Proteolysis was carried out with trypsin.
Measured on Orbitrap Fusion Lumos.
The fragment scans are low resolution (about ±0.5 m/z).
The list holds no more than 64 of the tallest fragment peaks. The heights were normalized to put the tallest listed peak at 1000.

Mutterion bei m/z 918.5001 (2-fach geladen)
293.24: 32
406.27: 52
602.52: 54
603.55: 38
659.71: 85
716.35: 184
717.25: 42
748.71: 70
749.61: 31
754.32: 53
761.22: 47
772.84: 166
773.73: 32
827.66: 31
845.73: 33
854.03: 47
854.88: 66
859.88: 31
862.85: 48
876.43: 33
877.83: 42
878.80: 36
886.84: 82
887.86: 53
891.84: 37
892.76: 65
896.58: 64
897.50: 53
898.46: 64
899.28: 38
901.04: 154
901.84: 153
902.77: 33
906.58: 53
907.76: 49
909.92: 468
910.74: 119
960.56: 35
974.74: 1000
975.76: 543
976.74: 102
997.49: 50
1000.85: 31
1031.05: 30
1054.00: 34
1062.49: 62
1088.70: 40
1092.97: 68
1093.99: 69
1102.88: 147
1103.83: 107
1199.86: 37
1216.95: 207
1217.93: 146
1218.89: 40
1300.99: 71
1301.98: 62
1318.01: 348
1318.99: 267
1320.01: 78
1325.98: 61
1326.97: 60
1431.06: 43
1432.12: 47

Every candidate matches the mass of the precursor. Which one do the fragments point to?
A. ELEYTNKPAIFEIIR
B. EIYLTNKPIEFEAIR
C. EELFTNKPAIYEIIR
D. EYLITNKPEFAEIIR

EYLITNKPEFAEIIR, option D.

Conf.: secure
Annotation: 293.24 -> b2, 602.52 -> b5-H2O, 659.71 -> y11++, 716.35 -> y12++, 748.71 -> y6, 749.61 -> y6 isotope, 772.84 -> y13++, 877.83 -> y7, 909.92 -> p-H2O++, 974.74 -> y8, 975.76 -> y8 isotope, 1088.70 -> b9, 1102.88 -> y9, 1103.83 -> y9 isotope, 1199.86 -> y10-NH3, 1216.95 -> y10, 1217.93 -> y10 isotope, 1300.99 -> y11-NH3, 1301.98 -> y11-NH3 isotope, 1318.01 -> y11, 1318.99 -> y11 isotope, 1431.06 -> y12, 1432.12 -> y12 isotope